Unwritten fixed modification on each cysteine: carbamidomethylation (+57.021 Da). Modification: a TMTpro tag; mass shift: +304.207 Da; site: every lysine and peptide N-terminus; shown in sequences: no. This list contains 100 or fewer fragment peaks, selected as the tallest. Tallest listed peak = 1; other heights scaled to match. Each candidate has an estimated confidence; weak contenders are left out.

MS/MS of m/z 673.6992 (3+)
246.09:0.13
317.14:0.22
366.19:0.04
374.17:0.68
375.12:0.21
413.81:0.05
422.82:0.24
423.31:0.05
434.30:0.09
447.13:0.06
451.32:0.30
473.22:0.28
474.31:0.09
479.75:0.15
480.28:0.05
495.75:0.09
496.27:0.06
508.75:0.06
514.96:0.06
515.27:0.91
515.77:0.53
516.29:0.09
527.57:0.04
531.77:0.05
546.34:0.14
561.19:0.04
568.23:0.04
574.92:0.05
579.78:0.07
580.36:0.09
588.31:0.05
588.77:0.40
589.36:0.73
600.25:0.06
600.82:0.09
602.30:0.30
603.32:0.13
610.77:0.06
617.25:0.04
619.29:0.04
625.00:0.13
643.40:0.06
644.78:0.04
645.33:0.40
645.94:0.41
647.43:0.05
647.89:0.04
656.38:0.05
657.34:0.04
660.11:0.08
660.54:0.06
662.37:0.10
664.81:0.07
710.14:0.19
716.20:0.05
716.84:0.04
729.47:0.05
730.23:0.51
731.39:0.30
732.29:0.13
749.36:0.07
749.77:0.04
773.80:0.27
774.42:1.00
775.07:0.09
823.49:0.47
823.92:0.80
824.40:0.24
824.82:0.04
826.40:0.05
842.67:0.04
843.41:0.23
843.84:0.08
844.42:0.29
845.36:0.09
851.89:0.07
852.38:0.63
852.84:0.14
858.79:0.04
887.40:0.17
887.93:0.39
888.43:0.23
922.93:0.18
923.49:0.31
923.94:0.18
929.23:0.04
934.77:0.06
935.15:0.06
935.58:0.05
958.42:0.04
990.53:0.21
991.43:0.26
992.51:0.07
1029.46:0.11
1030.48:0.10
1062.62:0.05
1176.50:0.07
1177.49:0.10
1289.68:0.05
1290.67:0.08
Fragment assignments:
m/z 515.27: b(7)++
m/z 823.92: b(12)++
m/z 374.17: y(4)
m/z 852.38: b(13)++
m/z 730.23: y(7)
m/z 887.93: b(14)++
m/z 923.49: b(15)++
m/z 602.30: y(6)
m/z 844.42: b(5)
m/z 473.22: y(5)
m/z 773.80: b(11)++
m/z 843.41: y(8)
m/z 317.14: y(3)
m/z 990.53: y(9)
m/z 375.12: y(4) isotope
m/z 479.75: b(6)++
m/z 246.09: y(2)
m/z 603.32: y(6) isotope
m/z 1029.46: b(7)
m/z 474.31: y(5) isotope
m/z 434.30: b(1)
m/z 495.75: y(9)++
m/z 845.36: b(5) isotope
m/z 1176.50: b(8)
m/z 588.31: y(11)++
m/z 1289.68: b(9)
m/z 644.78: y(12)++
m/z 958.42: b(6)
Interpretation: EPEALNAFLQEVGAAR
Confidence: 0.99
Modified residues: only the fixed ones; Chemical formula: C83[13C]7H144N22[15N]2O28; Mass error: +0.0 ppm; Share of listed intensity explained: 43%; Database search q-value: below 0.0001; Protein match: Acyl-CoA dehydrogenase (KY5_6350c, A0A291QII2); Organism: Streptomyces formicae; Neutral mass: 2018.076 Da; Stretches of unproven order: P2-A4

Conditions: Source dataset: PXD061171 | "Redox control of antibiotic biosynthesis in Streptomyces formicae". Sample from Streptomyces formicae. Conditions of this sample: material: whole-cell biomass; medium: SFM agar; time: 5 days growth. Proteolysis: trypsin. These are CID spectra acquired on Orbitrap Eclipse. MS2 resolution: low (0.5 m/z tolerance).